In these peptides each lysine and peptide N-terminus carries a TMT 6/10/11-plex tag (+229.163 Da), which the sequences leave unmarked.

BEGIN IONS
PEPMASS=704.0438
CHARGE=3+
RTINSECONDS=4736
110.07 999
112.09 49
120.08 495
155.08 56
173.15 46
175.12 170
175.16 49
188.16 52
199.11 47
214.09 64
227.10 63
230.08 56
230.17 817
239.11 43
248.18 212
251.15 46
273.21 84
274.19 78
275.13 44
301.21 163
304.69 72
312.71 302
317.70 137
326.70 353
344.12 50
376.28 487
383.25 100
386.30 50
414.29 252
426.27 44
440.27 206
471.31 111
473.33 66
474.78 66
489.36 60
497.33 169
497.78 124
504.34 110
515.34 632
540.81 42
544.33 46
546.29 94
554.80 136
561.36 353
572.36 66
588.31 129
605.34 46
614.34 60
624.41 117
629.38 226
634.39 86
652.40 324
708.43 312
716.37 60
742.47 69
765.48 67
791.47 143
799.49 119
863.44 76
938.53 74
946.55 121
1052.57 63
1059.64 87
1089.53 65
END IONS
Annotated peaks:
376.28: y1
504.34: y2
561.36: y3
708.43: y4
301.21: b1
414.29: b2
515.34: b3
652.40: b4
326.70: b4^2
765.48: b5
383.25: b5^2
440.27: b6^2
497.78: b7^2
554.80: b8^2
544.33: y3-17
791.47: y5-64
938.53: y6-64
1052.57: y7-64
497.33: b3-18
634.39: b4-18
317.70: b4-18^2
546.29: b8-17^2
273.21: a1
386.30: a2
624.41: a4
230.08: internal NN[+0.9840]
239.11: internal TH
251.15: internal HL
344.12: internal NN[+0.9840]N
110.07: H immonium
120.08: F immonium
230.17: intact tag
Shortlist:
1. AITHLNN[+0.9840]NFM[+15.9949]FGQK	0.90
2. AITHLNNN[+0.9840]FM[+15.9949]FGQK	0.05
Localization is not certain.
Modified residues: deamidation on N7 and oxidation on M10 | Formula: C89[13C]8H150N22[15N]2O26S | Mass error: +0.6 ppm | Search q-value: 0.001 | Protein's organism: Homo sapiens | Order taken from the database: F9-M10

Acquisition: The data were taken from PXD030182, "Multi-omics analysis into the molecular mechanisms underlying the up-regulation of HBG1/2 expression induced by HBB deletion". The biological material was derived from Homo sapiens. Conditions of this sample: strain: HUDEP2; material: cells; mixed conditions: wild type and HBB knockout. Proteins were cut into peptides with trypsin. Measured on LTQ Orbitrap (HCD).